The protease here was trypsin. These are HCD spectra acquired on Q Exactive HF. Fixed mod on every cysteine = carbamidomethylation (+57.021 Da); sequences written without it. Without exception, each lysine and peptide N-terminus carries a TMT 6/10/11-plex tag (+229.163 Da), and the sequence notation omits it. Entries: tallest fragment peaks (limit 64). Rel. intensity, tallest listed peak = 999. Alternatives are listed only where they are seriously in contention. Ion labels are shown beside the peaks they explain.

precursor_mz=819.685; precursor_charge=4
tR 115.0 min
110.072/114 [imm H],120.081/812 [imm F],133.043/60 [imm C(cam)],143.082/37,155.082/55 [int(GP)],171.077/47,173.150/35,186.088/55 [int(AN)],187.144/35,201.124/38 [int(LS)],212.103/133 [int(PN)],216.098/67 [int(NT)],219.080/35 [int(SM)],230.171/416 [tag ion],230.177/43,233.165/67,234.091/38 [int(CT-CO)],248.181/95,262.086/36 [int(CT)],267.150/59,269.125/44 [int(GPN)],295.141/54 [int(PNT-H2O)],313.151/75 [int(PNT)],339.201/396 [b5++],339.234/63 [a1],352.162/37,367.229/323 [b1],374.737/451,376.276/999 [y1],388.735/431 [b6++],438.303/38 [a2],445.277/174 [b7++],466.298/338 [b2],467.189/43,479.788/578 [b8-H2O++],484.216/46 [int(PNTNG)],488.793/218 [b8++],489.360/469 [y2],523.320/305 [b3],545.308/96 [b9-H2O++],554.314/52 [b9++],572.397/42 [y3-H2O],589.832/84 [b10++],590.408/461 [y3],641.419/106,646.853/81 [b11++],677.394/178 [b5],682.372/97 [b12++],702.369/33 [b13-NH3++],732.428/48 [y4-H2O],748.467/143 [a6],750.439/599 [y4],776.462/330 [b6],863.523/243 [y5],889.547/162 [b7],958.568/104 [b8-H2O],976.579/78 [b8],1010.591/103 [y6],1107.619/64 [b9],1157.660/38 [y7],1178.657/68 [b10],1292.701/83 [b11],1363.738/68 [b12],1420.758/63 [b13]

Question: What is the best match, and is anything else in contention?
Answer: HVGPGVLSMANAGPNTNGSQFFICTIK - secure